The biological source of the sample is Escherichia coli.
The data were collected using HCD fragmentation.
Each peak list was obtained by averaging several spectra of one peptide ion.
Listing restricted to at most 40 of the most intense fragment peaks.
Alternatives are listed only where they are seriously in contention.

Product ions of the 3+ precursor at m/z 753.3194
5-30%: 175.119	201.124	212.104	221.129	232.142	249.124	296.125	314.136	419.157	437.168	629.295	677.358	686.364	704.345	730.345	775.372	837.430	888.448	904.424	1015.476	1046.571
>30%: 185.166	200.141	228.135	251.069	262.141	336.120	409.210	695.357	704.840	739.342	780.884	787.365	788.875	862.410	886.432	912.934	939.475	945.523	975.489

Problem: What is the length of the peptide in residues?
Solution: Residues: 19.

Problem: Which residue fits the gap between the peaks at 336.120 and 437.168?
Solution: The spacing of 101.048 matches threonine (T), whose residue mass is 101.048.

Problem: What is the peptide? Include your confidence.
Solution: DGYTFVS(ph)HQQEVGTGYFDK
Probability: 0.99

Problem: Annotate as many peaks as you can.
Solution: y2 at 262.141, y3 at 409.210, y5 at 629.295, y6 at 730.345, y7 at 787.365, y8 at 886.432, y9 at 1015.476, b3 at 336.120, b4 at 437.168, y13-H3PO4²⁺ at 739.342, y14-H3PO4²⁺ at 788.875, y15-H3PO4²⁺ at 862.410, y16-H3PO4²⁺ at 912.934, b4-H2O at 419.157, int TF-CO at 221.129, int TF at 249.124

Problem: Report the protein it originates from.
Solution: Isocitrate lyase (aceA, P0A9G6), residues 392 to 410.

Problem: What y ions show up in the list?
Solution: y2, y3, y5, y6, y7, y8 and y9.